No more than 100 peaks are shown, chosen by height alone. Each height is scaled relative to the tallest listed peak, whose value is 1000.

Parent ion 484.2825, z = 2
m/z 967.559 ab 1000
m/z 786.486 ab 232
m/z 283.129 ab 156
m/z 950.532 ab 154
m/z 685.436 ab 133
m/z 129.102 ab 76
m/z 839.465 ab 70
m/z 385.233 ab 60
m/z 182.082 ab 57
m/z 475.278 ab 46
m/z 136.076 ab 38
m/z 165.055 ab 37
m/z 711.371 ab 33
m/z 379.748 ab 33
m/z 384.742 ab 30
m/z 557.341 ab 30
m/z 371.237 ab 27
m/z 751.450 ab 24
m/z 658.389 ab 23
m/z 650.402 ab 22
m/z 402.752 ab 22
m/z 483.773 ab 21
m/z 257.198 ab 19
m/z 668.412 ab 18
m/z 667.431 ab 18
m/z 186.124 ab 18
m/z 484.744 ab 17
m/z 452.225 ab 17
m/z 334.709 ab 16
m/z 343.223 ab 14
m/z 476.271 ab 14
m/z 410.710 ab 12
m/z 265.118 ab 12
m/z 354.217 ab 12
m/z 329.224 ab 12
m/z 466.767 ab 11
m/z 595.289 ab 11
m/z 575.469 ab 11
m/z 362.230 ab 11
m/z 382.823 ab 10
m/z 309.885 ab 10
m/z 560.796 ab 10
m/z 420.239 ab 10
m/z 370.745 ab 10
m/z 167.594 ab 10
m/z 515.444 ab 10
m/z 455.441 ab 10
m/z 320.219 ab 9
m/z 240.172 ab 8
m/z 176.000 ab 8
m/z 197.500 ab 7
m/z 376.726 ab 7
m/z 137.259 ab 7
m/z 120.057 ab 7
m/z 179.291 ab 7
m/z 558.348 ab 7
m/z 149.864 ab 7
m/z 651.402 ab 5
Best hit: KKKNSVTY
Chance of being right: 98%
Calculated mass: 966.5498 Da | Matched intensity: 72% | Bond coverage: 4 of 7 | From protein: IQ motif and SEC7 domain-containing protein 1 (IQSEC1, Q6DN90) | Residues: 793-800 | Protein's organism: Homo sapiens | Measured neutral mass: 966.550 Da
Fragment annotation: 136.076 Y immonium | 182.082 y1 | 240.172 b2-NH3 | 257.198 b2 | 265.118 y2-H2O | 283.129 y2 | 334.709 b6-NH3++ | 343.223 b6++ | 384.742 b7-H2O++ | 385.233 b7-NH3++ | 420.239 y7++ | 475.278 precursor-H2O++ | 667.431 b6-H2O | 668.412 b6-NH3 | 685.436 b6 | 711.371 y6 | 786.486 b7 | 839.465 y7 | 967.559 precursor

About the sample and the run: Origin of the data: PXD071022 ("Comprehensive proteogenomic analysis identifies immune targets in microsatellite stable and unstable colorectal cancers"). This one is from Homo sapiens. Undigested sample; no protease applied. What were the spectra measured on? Orbitrap Ascend.